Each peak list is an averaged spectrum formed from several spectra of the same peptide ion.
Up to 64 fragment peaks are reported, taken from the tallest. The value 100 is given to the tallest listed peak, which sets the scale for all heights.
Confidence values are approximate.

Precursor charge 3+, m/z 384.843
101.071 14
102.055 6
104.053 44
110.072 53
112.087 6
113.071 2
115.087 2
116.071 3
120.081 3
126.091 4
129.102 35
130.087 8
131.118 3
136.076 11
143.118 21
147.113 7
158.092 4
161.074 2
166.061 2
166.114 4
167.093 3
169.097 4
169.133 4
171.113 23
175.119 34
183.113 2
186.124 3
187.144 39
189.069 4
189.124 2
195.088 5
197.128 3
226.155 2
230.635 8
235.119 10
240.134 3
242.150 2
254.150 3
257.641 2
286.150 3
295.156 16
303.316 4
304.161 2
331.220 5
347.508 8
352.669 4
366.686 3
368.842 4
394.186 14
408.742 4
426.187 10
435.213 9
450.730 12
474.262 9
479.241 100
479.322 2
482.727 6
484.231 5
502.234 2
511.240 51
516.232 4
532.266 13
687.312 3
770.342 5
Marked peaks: 479.24: y8-CH4SO 2+; 511.24: y8 2+; 104.05: imm M; 175.12: y1; 295.16: y4 2+; 394.19: y6-CH4SO 2+; 450.73: y7-CH4SO 2+; 426.19: y6 2+; 230.64: y3 2+; 102.06: imm E; 482.73: y7 2+; 112.09: imm R-NH3; 331.22: y2; 166.11: y2 2+; 158.09: y1-NH3; 189.07: b2; 352.67: y5 2+; 286.15: y4-H2O 2+; 687.31: y5-NH3; 502.23: y8-H2O 2+; 161.07: a2
Possible peptides: {"MGIM[Oxidation]DEERR": 0.99}
PTMs: oxidation on M4 | Formula: C44H77N15O17S2 | Protein match: Malate synthase G (glcB, P37330) | Taxon: Escherichia coli | Residues the ladder does not order: none

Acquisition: The origin of the sample is Escherichia coli. Note that fragmentation was by HCD.